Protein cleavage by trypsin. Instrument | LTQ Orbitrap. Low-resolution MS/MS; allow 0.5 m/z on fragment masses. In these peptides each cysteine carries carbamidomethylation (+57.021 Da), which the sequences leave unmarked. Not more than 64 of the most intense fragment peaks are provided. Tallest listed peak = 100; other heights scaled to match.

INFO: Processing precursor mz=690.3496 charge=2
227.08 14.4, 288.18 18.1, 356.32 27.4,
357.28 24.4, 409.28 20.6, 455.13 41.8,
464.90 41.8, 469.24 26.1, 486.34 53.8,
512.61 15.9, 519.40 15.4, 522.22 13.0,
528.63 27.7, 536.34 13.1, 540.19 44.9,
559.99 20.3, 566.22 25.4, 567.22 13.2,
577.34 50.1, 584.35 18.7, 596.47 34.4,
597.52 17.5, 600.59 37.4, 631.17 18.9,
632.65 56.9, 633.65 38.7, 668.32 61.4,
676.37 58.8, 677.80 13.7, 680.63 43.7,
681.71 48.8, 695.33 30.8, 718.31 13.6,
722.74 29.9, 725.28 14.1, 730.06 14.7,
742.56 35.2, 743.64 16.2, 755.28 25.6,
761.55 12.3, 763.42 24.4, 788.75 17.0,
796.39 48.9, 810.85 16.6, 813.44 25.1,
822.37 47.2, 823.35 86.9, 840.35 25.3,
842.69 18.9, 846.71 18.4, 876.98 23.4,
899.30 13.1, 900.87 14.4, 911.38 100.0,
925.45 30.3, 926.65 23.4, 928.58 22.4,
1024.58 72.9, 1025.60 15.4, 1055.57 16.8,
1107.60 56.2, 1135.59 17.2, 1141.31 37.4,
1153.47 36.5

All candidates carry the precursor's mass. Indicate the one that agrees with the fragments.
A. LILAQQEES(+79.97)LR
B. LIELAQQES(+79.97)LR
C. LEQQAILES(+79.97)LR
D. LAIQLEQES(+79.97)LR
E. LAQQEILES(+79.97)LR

(B)
Matched fragment ions of the b and y series: 10 for A, 17 for B, 7 for C, 8 for D and 7 for E.

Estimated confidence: 0.99
Labelled peaks:
- 227.08: b2
- 288.18: y2
- 455.13: y3
- 469.24: b4
- 512.61: y8^2
- 522.22: b5-H2O
- 540.19: b5
- 566.22: y4-H2O
- 577.34: y9^2
- 668.32: b6
- 796.39: b7
- 813.44: y7-H3PO4
- 840.35: y6
- 911.38: y7
- 925.45: b8
- 1024.58: y8
- 1025.60: y8 13C
- 1055.57: y9-H3PO4
- 1107.60: b10-H3PO4
- 1153.47: y9